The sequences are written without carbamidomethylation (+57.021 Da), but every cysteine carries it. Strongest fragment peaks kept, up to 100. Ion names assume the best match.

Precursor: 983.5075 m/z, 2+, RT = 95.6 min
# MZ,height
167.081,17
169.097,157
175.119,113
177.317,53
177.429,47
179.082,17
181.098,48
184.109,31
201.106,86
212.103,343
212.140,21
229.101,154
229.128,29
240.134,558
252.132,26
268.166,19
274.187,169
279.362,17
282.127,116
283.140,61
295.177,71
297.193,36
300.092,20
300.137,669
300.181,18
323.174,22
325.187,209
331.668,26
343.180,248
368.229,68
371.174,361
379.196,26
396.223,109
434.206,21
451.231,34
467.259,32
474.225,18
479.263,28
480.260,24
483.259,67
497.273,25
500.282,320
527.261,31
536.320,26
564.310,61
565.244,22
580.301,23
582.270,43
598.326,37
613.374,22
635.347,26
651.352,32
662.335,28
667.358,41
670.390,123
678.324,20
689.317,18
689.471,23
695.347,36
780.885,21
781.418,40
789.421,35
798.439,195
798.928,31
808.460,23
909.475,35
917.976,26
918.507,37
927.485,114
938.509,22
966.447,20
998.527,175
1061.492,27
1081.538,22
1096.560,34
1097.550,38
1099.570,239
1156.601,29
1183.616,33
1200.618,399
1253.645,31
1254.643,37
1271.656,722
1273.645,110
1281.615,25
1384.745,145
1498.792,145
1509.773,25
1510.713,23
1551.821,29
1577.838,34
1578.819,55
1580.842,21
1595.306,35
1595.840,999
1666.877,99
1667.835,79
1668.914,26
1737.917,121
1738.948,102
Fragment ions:
mz,ion
169.097,int(PA)
175.119,y1
184.109,int(PN-CO)
201.106,a2
212.103,int(PN)
229.101,b2
240.134,int(PAA)
268.166,int(GLP)
274.187,y2
282.127,b3-H2O
283.140,int(APN)
300.137,b3
325.187,int(PNI)
343.180,a4
371.174,b4
396.223,int(APNI)
451.231,int(PAAPN)
483.259,y4-NH3
497.273,int(PNIAT)
500.282,y4
564.310,int(PAAPNI)
565.244,b6-NH3
582.270,b6
613.374,y5
667.358,a7
670.390,y6
678.324,b7-NH3
695.347,b7
781.418,y7-NH3
789.421,y15-H2O(2+)
798.439,y7
909.475,y8-H2O
917.976,y18(2+)
927.485,y8
998.527,y9
1099.570,y10
1200.618,y11
1253.645,y12-H2O
1254.643,y12-NH3
1271.656,y12
1384.745,y13
1498.792,y14
1577.838,y15-H2O
1578.819,y15-NH3
1595.840,y15
1666.877,y16
1737.917,y17
Best hit: MPAAPNIATTAEQGLPEVR
Chance of being right: 0.99
PTMs: none; Chemical formula: C84H140N24O28S; Calculated mass: 1964.9990 Da; Bonds covered: 17 of 18; From protein: Extra-cytoplasmic Solute Receptor (bug, Q1LIS8); Species: Cupriavidus metallidurans; Residues the ladder does not order: P16-E17

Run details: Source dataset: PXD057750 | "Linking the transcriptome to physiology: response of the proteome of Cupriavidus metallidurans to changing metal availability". Species sampled: Cupriavidus metallidurans CH34. Sample conditions: medium: Tris-buffered mineral salt medium with sodium gluconate. Digestion enzyme: trypsin. MS2 spectra: HCD, acquired on Orbitrap Exploris 480.